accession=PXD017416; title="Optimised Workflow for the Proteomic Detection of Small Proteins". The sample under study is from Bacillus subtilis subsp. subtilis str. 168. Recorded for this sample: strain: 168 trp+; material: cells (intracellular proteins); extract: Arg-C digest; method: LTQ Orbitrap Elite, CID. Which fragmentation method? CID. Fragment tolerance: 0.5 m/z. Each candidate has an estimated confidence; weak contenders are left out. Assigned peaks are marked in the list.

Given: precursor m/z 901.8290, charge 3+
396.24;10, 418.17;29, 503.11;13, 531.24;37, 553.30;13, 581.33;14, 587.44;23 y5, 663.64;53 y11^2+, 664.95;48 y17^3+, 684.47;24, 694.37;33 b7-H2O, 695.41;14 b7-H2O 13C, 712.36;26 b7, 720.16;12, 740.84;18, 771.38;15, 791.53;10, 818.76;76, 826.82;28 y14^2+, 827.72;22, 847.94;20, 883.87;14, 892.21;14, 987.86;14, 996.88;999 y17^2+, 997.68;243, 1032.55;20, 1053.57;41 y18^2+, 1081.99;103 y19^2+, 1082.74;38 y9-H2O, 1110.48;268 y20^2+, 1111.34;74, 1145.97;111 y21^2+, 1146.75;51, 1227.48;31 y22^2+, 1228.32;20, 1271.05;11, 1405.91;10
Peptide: YSYAGGIPLETLIPKERIDAIVER
Confidence in the match: 0.99
Cleavages seen: 9 of 23
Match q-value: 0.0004
From protein: Malate dehydrogenase (mdh, P49814)
Protein positions: 190-213
Taxon: Bacillus subtilis
Precursor neutral mass: 2702.465 Da
Order not shown by the fragments: Y1-S2, P8-E10, T11-I13, P14-D19, A20-R24